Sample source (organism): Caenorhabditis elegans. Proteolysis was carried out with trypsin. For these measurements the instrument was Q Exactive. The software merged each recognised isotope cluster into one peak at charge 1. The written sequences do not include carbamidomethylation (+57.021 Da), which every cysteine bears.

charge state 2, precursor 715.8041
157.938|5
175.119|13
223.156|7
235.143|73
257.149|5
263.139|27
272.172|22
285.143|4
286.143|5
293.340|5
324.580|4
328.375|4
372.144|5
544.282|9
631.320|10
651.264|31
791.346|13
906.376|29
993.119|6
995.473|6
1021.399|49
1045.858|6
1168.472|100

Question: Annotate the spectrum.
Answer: 175.119 [y1] | 272.172 [y2] | 544.282 [y5] | 631.320 [y6] | 791.346 [y7] | 906.376 [y8] | 1021.399 [y9] | 1168.472 [y10] | 263.139 [b2] | 235.143 [a2]

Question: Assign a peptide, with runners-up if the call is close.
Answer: VYFDDCSSANPR, 99%

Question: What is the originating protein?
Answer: EIF3k (CELE_T16G1.9, Q9U367), residues 300 to 311.

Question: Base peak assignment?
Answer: Assignment for m/z 1168.472: y10, i.e. the last 10 residues (FDDCSSANPR), charge 1+.